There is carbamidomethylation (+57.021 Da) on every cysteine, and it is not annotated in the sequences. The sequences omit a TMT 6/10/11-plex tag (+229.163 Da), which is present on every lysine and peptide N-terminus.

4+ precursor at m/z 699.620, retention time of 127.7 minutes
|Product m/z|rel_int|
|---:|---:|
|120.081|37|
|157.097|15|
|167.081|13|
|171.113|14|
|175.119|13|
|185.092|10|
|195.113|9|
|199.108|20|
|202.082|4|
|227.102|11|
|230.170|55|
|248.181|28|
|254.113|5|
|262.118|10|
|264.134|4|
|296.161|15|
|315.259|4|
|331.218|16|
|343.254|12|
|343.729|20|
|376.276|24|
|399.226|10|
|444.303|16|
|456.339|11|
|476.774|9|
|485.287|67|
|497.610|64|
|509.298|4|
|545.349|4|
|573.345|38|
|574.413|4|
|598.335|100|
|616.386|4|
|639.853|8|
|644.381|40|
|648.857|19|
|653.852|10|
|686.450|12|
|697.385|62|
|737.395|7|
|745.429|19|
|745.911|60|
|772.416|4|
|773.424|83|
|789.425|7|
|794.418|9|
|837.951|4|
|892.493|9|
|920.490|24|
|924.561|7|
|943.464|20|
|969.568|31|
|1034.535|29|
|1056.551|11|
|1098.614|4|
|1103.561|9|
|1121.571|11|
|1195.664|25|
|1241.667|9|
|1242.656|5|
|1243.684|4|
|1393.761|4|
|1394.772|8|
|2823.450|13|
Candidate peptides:
#1 TLEAEFNSPSPPTPEPGEGPRK (confident)
PTMs: only the fixed ones
Molecular formula: C118[13C]8H197N29[15N]2O40
Calculated mass: 2794.4543 Da
Explained intensity: 85%
Bond coverage: 17 of 21
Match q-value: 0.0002
Neutral mass: 2794.451 Da
Fragment matches: {"120.081": "imm(F)", "157.097": "SP-CO internal", "167.081": "SP-H2O internal", "171.113": "PT-CO internal", "185.092": "SP internal", "195.113": "PP internal", "199.108": "PT internal", "202.082": "NS internal", "227.102": "PE internal", "230.170": "cleaved tag", "262.118": "FN internal", "296.161": "PPT internal", "331.218": "b1", "343.729": "y4++", "376.276": "y1", "399.226": "y9+++", "444.303": "b2", "476.774": "y7-NH3++", "485.287": "y7++", "497.610": "y12+++", "545.349": "a3", "573.345": "b3", "598.335": "y9++", "616.386": "a4", "639.853": "y10-H2O++", "644.381": "b4", "648.857": "y10++", "686.450": "y4", "697.385": "y11++", "737.395": "y12-NH3++", "745.429": "a5", "745.911": "y12++", "773.424": "b5", "789.425": "y13++", "837.951": "y14++", "892.493": "a6", "920.490": "b6", "969.568": "y7", "1034.535": "b7", "1098.614": "y8", "1103.561": "b8-H2O", "1121.571": "b8", "1195.664": "y9", "1393.761": "y11"}

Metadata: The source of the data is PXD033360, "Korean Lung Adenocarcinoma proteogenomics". The sample was sourced from Homo sapiens. Sample conditions: material: lung tissue; clinical group: never-smoker lung adenocarcinoma without EGFR or ALK alteration; extract: tryptic peptides, high-pH reversed-phase fraction, global proteome; fraction: 4. The digest was prepared with trypsin. The instrument was Q Exactive, and the fragmentation method was HCD.